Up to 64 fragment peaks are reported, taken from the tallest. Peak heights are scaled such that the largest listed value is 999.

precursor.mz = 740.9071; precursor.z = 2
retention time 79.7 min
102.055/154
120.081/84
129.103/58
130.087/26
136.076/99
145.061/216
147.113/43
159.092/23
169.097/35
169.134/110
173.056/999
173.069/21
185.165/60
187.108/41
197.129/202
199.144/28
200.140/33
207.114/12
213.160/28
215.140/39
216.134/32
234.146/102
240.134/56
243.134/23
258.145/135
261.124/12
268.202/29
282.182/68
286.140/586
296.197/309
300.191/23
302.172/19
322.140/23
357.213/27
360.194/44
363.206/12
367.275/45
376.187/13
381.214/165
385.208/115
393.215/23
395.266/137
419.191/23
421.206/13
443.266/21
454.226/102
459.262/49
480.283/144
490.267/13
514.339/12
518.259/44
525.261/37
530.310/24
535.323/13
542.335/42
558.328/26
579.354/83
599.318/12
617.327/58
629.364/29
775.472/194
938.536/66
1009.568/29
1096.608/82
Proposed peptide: (carb)-EIVSAYPVVVFSK
ID confidence: very likely
Mods: carbamylation on the N-terminus
Explained intensity: 89%
Bonds covered: 11 of 12
Neutral mass: 1479.800 Da
Residues the ladder does not order: P7-V8
Peaks accounted for:
173.056: b1+
286.140: b2+
296.197: internal PVV
145.061: a1+
197.129: internal PV
775.472: y7+
381.214: y3+
102.055: imm E
480.283: y4+
395.266: internal PVVV
258.145: a2+
385.208: b3+
169.134: internal PV-CO
234.146: y2+
454.226: b4-H2O+
136.076: imm Y
120.081: imm F
579.354: y5+
1096.608: y10+
282.182: internal IVS-H2O
938.536: y8+
185.165: internal IV-CO
129.103: y1-H2O+
459.262: internal YPVV
360.194: internal YPV
147.113: y1+
542.335: internal PVVVF
187.108: internal VS
169.097: internal VS-H2O
216.134: y2-H2O+
629.364: internal PVVVFS
1009.568: y9+
199.144: internal VV
213.160: internal IV
357.213: a3+
130.087: y1-NH3+
300.191: internal IVS
322.140: internal SAY
419.191: internal SAYP
421.206: internal VSAY
261.124: internal YP
363.206: y3-H2O+

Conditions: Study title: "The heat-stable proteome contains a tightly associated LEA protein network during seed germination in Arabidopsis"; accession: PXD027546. Sample from Arabidopsis thaliana. Conditions of this sample: strain: Col-0; genotype: wild type; extract: heat-stable protein fraction. Cleavage enzyme: trypsin. Instrument: Q Exactive HF (fragmentation by HCD).